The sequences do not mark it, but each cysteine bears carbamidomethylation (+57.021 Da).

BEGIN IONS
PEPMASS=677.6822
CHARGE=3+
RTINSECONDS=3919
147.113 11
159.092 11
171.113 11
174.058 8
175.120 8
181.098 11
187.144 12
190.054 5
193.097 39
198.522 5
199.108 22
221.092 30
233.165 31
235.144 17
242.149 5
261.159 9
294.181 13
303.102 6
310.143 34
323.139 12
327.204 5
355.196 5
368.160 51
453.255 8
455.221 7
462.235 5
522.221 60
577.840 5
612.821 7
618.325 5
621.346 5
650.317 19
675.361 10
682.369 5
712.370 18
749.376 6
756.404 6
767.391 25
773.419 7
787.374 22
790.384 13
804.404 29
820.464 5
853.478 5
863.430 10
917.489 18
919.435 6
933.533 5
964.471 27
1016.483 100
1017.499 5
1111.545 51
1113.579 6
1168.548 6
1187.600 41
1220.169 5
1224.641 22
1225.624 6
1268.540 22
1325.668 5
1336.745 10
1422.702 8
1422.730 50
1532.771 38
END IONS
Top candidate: GYFIQPTIFTNVKPDM[Dioxidation]K - 0.90
Modified residues: dioxidation on M16 | Calculated monoisotopic mass: 2030.0183 Da | Matched intensity: 51% | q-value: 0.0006 | Taxon: Sordaria macrospora | Observed mass: 2030.025 Da | Residues whose order the peaks leave open: G1-Y2, I4-Q5, N11-V12, P14-D15
Annotated peaks: [(147.113, "y(1)"), (171.113, "internal PT-CO"), (181.098, "internal PT-H2O"), (193.097, "a(2)"), (199.108, "internal PT"), (221.092, "b(2)"), (233.165, "internal FI-CO"), (242.149, "internal IQ"), (261.159, "internal FI"), (310.143, "y(2)"), (368.160, "b(3)"), (462.235, "internal FTNV"), (522.221, "y(4)"), (612.821, "y(10)^2+"), (650.317, "y(5)"), (767.391, "y(13)-NH3^2+"), (863.430, "y(7)"), (964.471, "y(8)"), (1111.545, "y(9)"), (1325.668, "y(11)"), (1422.730, "y(12)"), (1532.771, "y(13)-H2O")]

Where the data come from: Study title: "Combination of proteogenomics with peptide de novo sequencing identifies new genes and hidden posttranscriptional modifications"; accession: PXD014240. The analysed material came from Sordaria macrospora. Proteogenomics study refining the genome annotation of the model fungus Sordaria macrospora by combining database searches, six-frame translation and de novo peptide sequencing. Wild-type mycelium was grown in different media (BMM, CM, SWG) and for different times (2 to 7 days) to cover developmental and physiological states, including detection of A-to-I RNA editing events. Experimental condition: strain: R19027 (wild type); genotype: wild type; genome: PRJNA391581; material: mycelium; time: 7 days; medium: BMM liquid medium; method: trypsin digestion, pH 8. Digestion: trypsin.